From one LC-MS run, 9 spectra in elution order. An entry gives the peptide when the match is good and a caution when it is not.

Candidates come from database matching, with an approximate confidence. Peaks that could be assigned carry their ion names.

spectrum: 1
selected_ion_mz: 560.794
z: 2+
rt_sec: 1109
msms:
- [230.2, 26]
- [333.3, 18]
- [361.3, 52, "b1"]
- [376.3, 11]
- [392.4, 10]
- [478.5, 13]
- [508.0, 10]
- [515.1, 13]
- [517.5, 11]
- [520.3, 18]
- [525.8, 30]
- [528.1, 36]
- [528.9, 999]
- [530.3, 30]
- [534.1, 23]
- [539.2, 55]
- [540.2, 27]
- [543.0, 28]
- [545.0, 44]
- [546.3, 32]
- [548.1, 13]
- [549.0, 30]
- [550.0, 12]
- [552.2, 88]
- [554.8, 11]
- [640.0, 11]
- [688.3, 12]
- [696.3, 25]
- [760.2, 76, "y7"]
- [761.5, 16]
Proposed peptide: [TMT6plex]-MPGNAM[Oxidation]VR, speculative

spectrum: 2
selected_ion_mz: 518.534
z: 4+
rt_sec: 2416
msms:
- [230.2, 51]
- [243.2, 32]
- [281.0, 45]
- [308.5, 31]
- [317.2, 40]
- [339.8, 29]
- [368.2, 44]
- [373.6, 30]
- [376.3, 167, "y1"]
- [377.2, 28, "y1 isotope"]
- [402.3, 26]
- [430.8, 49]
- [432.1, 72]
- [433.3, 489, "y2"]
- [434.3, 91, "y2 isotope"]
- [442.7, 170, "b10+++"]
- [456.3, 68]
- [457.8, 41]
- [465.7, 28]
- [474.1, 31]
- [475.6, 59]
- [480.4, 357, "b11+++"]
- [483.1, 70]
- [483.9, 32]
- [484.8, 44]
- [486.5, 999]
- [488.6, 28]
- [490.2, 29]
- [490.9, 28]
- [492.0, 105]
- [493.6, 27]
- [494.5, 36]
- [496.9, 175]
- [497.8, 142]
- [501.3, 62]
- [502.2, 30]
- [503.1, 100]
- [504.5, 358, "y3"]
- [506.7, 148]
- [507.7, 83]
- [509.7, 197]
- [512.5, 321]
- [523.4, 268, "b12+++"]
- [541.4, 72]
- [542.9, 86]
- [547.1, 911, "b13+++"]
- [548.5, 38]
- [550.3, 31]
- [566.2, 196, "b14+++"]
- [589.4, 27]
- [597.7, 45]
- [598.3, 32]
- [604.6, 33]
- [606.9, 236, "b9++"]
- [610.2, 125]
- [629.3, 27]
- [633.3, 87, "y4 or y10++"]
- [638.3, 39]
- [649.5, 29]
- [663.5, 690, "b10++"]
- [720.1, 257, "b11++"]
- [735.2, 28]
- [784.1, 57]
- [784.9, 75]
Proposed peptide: [TMT6plex]-HC[Carbamidomethyl]HAAAATYILEAGK[TMT6plex], fair

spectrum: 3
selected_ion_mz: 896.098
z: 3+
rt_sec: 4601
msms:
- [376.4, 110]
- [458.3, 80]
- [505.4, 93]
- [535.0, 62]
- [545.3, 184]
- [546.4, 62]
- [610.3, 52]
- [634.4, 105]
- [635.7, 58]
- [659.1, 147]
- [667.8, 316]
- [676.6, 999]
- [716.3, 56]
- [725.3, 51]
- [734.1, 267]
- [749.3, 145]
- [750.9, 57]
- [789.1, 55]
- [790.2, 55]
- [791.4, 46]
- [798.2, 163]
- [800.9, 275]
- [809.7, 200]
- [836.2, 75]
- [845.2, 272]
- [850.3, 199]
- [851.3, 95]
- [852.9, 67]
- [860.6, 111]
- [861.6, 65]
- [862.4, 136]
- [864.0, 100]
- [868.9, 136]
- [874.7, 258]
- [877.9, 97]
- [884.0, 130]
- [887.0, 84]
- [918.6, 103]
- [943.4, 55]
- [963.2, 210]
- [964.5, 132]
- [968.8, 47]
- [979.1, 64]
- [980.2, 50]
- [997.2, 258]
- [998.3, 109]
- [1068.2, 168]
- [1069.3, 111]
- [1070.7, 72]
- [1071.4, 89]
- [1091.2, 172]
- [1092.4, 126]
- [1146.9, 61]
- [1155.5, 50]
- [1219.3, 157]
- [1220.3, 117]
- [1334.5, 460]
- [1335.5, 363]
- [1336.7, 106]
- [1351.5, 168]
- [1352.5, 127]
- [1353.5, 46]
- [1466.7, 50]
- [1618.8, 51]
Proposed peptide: no reliable match

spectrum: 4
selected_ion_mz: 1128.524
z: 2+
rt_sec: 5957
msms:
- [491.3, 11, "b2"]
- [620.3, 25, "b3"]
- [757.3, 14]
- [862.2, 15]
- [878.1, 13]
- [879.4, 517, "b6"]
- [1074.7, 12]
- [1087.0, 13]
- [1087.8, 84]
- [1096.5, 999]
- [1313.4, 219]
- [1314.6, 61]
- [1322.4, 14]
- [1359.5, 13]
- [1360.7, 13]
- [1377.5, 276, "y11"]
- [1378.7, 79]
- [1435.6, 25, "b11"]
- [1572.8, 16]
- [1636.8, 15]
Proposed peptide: [TMT6plex]-FNESGDPSC[Carbamidomethyl]VIM[Oxidation]QNWAR, good
Modifications: a TMT 6/10/11-plex tag on the N-terminus, carbamidomethylation on C9 and oxidation on M12
Molecular formula: C93[13C]4H147N26[15N]O31S2
Intensity explained: 35%
Backbone bonds with an ion: 4 of 16
From protein: Spliceosome associated factor 3, U4/U6 recycling protein (SART3, Q15020)
Order taken from the database: F1-N2, S4-D6, P7-I11, M12-R17

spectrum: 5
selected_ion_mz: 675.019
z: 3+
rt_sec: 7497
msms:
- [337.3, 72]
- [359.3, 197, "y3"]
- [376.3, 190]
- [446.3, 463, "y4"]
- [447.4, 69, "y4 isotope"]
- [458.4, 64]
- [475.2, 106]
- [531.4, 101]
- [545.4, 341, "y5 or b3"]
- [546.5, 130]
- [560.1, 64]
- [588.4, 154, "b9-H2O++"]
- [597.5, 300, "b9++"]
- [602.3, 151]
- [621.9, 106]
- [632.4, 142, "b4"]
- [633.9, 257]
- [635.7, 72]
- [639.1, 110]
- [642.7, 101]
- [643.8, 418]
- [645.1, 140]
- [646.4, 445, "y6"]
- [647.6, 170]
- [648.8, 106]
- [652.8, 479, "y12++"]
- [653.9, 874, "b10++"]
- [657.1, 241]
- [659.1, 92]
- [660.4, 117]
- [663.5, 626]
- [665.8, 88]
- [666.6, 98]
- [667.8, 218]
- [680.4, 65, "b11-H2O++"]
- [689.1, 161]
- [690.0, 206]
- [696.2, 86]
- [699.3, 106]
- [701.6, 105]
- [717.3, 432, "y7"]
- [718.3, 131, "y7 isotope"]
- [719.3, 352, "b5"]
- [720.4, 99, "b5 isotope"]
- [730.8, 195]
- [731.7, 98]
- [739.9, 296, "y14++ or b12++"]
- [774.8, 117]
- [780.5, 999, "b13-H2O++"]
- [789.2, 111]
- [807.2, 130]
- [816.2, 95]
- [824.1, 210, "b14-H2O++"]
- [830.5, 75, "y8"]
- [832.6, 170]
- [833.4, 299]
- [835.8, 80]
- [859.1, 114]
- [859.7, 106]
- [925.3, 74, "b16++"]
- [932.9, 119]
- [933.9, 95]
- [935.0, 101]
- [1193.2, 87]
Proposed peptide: [TMT6plex]-IMASSPDM[Oxidation]DLATVSALR, firm
Modifications: a TMT 6/10/11-plex tag on the N-terminus and oxidation on M8
Molecular formula: C82[13C]4H148N21[15N]O29S2
Intensity explained: 49%
Backbone bonds with an ion: 8 of 16
From protein: Pyrroline-5-carboxylate reductase 1, mitochondrial (PYCR1, P32322)
Order taken from the database: I1-S4, P6-D9, T12-V13, A15-L16

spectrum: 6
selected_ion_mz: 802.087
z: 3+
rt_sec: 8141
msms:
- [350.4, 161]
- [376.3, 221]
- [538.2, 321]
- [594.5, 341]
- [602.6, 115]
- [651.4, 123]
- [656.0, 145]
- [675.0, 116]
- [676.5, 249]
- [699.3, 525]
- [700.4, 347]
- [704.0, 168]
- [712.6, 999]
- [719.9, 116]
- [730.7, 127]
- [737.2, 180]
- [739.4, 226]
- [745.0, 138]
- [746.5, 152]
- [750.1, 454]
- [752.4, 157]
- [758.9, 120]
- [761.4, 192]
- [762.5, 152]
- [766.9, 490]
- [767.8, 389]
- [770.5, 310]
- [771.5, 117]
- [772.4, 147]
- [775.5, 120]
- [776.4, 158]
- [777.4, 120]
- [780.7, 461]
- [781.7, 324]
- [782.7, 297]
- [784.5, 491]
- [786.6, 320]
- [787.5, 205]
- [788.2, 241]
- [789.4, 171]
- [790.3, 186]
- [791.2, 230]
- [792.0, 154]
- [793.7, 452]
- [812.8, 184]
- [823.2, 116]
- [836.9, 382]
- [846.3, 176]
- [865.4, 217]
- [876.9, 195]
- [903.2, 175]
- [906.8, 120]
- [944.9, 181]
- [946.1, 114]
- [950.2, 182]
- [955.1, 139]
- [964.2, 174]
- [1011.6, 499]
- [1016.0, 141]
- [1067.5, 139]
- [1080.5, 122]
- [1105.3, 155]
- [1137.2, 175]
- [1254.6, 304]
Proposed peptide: no reliable match

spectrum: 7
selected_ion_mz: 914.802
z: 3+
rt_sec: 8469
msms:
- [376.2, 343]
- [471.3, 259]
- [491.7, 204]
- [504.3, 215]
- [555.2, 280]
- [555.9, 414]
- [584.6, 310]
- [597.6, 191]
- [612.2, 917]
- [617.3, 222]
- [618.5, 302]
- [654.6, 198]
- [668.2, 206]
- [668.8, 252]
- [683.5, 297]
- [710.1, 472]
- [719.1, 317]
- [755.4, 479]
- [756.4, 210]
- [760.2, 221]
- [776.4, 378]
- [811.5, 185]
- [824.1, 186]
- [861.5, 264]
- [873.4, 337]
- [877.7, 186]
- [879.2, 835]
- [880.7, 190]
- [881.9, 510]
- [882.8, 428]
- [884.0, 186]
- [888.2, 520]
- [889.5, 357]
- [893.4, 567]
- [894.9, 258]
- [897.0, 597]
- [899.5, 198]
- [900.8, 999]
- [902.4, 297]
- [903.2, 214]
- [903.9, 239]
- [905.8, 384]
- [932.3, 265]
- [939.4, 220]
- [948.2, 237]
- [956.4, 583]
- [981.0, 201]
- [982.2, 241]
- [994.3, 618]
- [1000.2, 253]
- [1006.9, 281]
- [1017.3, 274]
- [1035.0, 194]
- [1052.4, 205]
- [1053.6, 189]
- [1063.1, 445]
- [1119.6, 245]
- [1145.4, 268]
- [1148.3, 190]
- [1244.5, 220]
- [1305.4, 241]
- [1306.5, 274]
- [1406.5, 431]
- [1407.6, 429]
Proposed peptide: unidentified

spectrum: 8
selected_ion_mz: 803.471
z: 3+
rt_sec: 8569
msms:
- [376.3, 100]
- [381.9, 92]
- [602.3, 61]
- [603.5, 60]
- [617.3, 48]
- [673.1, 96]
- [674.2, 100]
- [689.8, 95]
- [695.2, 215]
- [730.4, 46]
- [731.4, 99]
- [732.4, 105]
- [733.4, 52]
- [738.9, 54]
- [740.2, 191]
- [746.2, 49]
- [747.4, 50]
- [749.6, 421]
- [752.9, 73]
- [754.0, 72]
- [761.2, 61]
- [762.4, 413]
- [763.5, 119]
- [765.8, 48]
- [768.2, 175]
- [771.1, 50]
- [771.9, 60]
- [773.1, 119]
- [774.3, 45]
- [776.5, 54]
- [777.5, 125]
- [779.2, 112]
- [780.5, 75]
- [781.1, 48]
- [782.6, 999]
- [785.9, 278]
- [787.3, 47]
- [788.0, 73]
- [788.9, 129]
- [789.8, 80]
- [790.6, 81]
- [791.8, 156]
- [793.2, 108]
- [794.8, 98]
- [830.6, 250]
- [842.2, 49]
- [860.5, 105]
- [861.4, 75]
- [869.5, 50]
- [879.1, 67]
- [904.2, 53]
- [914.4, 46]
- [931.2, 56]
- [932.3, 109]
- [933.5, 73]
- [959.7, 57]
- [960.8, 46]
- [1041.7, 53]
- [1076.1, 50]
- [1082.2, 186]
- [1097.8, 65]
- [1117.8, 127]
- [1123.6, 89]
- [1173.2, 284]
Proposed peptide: no reliable match

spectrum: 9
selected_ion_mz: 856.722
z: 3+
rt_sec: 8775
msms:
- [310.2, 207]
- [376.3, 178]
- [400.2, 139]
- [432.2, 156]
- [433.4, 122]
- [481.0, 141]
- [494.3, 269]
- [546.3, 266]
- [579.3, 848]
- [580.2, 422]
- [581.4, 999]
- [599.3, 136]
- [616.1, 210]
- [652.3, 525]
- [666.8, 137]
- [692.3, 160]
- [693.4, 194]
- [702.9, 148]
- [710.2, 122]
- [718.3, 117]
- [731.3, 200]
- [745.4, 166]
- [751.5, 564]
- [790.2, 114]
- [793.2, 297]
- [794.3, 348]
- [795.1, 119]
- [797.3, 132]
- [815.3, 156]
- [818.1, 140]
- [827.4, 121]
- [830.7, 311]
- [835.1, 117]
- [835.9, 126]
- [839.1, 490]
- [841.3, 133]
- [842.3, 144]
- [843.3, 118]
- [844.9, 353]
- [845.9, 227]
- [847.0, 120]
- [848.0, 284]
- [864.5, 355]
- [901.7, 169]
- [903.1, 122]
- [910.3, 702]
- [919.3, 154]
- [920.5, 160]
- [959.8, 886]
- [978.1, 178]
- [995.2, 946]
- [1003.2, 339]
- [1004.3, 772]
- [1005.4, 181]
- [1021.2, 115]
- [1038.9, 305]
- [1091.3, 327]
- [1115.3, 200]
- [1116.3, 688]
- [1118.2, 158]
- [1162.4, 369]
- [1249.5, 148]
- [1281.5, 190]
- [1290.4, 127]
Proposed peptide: unknown

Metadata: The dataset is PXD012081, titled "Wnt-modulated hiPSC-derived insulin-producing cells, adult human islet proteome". Species: Homo sapiens. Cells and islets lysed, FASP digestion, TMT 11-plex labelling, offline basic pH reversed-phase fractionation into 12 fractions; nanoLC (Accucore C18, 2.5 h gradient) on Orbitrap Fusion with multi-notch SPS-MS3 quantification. Sample conditions: run type: fraction series; material: hiPSC-derived pancreatic endocrine cells and adult pancreatic islets (mixed in TMT pool); extract: basic pH reversed-phase peptide fraction. The digestion used trypsin. The spectra come from Orbitrap Fusion, and fragmentation was by CID. Low-resolution MS/MS; allow 0.5 m/z on fragment masses.